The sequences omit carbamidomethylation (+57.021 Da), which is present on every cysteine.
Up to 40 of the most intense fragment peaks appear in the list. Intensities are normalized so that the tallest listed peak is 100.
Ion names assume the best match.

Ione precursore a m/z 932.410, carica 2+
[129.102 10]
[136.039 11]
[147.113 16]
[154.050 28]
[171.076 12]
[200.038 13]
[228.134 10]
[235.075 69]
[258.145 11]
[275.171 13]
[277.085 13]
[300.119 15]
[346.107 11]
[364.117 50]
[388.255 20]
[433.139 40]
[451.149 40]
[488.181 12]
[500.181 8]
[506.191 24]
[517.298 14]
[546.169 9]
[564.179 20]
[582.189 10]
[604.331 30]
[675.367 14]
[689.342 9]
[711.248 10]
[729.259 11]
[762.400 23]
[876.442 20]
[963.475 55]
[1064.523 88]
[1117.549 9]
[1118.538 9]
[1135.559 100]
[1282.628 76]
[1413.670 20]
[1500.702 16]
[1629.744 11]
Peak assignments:
129.102: y1-18
147.113: y1
171.076: b2-64
235.075: b2
258.145: y2-17
275.171: y2
277.085: internal-M[Oxidation]E
300.119: b3-64
346.107: b3-18
364.117: b3
388.255: y3
433.139: b4-18
451.149: b4
517.298: y4
564.179: b5-18
582.189: b5
604.331: y5
675.367: y6
711.248: b6-18
729.259: b6
762.400: y7
876.442: y8
963.475: y9
1064.523: y10
1117.549: y11-18
1118.538: y11-17
1135.559: y11
1282.628: y12
1413.670: y13
1500.702: y14
1629.744: y15
Call: SM[Oxidation]ESMFATSNSASELQK
Assignment confidence: very strong, 99%
Calculated mass: 1862.8026 Da
Share of listed intensity explained: 87%
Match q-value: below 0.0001
Neutral mass: 1862.805 Da
Stretches of unproven order: S1-M2

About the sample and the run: The study's record names Sulfurospirillum multivorans and Sulfurospirillum cavolei NBRC 109482. Recorded for this sample: material: cells; extract: crude extract, short SDS gel cleanup. Enzyme used for proteolysis: trypsin. Fragmentation by HCD; spectra measured on Orbitrap Fusion.